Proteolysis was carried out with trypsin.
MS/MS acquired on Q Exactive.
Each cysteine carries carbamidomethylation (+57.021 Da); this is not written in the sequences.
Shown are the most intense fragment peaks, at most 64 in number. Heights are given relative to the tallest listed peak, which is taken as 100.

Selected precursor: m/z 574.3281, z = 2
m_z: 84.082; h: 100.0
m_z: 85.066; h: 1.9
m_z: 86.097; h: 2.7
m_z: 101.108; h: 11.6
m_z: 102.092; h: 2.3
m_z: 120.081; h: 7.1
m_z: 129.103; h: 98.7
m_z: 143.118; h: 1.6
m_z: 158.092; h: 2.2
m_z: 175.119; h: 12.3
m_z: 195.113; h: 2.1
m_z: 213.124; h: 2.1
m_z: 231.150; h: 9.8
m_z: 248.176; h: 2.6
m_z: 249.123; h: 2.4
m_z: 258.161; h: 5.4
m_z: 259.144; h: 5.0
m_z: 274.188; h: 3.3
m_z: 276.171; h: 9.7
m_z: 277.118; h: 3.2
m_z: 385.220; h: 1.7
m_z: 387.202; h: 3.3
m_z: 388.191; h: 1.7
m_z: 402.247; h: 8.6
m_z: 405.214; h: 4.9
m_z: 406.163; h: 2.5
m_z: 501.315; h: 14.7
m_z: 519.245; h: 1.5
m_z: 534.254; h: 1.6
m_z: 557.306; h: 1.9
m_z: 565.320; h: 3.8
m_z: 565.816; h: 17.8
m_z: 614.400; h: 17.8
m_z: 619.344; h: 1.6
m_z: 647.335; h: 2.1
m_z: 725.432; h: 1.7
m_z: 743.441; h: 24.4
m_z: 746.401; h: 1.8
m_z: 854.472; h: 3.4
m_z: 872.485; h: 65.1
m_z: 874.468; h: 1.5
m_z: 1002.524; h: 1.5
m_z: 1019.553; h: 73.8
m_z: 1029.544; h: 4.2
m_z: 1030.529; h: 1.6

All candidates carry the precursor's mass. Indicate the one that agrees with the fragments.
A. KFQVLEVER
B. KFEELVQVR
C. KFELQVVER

B, peptide KFEELVQVR.

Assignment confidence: 99%
Labelled peaks: imm(K-NH3) at 84.082; imm(L/I) at 86.097; a_1 at 101.108; imm(F) at 120.081; y_1-NH3 at 158.092; y_1 at 175.119; a_2 at 248.176; internal FE-CO at 249.123; b_2-H2O at 258.161; b_2-NH3 at 259.144; y_2 at 274.188; b_2 at 276.171; internal FE at 277.118; y_3-NH3 at 385.220; b_3-H2O at 387.202; b_3-NH3 at 388.191; y_3 at 402.247; b_3 at 405.214; internal FEE at 406.163; y_4 at 501.315; internal FEEL at 519.245; b_4 at 534.254; parent-H2O^2+ at 565.320; parent-NH3^2+ at 565.816; y_5 at 614.400; a_5 at 619.344; b_5 at 647.335; y_6-H2O at 725.432; y_6 at 743.441; y_7-H2O at 854.472; y_7 at 872.485; b_7 at 874.468; y_8-NH3 at 1002.524; y_8 at 1019.553